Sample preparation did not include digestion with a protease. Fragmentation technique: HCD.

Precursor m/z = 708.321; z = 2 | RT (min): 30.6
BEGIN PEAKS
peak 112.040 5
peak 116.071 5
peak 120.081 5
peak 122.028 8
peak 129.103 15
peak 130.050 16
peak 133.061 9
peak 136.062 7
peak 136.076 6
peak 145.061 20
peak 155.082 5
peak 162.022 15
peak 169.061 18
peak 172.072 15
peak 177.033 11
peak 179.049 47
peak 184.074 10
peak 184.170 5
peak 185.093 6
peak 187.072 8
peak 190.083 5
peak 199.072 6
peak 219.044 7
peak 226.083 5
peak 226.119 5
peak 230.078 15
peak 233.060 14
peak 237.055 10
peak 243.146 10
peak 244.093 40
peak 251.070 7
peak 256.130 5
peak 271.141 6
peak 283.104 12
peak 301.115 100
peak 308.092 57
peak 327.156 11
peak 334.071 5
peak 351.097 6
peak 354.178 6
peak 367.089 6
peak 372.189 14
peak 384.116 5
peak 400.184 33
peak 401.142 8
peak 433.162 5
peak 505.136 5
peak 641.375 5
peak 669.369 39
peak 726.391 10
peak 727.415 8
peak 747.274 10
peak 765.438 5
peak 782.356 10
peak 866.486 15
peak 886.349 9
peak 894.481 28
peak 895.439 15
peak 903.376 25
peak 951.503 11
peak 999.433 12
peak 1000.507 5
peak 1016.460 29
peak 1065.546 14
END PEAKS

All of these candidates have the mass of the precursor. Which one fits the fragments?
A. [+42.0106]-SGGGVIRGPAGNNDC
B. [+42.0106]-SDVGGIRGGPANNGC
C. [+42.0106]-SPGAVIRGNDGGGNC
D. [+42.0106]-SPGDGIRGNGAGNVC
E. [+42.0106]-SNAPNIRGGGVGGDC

Answer: A

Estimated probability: 99%
Fragment assignments: 122.03 (y1); 130.05 (b1); 155.08 (internal GP); 169.06 (b2-H2O); 172.07 (internal GN); 187.07 (b2); 219.04 (y2-H2O); 226.08 (b3-H2O); 226.12 (internal GPA); 230.08 (internal ND); 237.06 (y2); 244.09 (b3); 271.14 (internal GGGV); 283.10 (b4-H2O); 301.12 (b4); 334.07 (y3-NH3); 351.10 (y3); 372.19 (a5); 400.18 (b5); 401.14 (internal GNND); 505.14 (y5-NH3); 641.38 (a7); 669.37 (b7); 726.39 (b8); 747.27 (y8); 866.49 (a10); 886.35 (y9-NH3); 894.48 (b10); 903.38 (y9); 951.50 (b11); 999.43 (y10-NH3); 1016.46 (y10); 1065.55 (b12)